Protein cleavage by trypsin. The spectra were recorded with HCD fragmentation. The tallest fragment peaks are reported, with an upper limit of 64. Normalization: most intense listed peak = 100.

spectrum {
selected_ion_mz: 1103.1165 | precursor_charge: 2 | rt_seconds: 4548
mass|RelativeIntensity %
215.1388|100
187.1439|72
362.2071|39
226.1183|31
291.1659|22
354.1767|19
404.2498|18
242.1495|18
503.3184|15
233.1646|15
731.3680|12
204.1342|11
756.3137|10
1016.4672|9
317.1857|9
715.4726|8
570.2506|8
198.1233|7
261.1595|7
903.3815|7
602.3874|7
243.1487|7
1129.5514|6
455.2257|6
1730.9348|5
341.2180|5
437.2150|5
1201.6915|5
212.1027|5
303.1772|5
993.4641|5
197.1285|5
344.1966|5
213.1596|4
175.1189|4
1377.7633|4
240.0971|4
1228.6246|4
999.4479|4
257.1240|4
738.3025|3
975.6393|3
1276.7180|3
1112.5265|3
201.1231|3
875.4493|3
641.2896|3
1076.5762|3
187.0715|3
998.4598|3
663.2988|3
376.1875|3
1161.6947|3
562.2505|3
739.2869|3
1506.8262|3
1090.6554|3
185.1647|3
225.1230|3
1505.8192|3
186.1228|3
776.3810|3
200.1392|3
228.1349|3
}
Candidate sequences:
1. TIFLPQQTDADFILVVLSGK - confident, 99%
PTMs: none; Chemical formula: C103H165N23O30; Theoretical neutral mass: 2204.2093 Da; Precursor mass error: +4.2 ppm; Explained intensity: 73%; Bonds covered: 14 of 19; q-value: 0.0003
Peak identities: 185.1647 [internal LV-CO], 186.1228 [y2-H2O], 187.0715 [internal DA], 187.1439 [a2], 197.1285 [b2-H2O], 198.1233 [internal PQ-CO], 201.1231 [internal LS], 204.1342 [y2], 213.1596 [internal LV], 215.1388 [b2], 226.1183 [internal PQ], 233.1646 [internal IF-CO], 257.1240 [internal QQ], 261.1595 [internal IF], 291.1659 [y3], 344.1966 [b3-H2O], 354.1767 [internal PQQ], 362.2071 [b3], 376.1875 [internal DFI], 404.2498 [y4], 455.2257 [internal PQQT], 503.3184 [y5], 570.2506 [internal PQQTD], 602.3874 [y6], 641.2896 [internal PQQTDA], 715.4726 [y7], 1090.6554 [y10], 1161.6947 [y11], 1276.7180 [y12], 1377.7633 [y13], 1505.8192 [y14], 1506.8262 [y14 isotope], 1730.9348 [y16]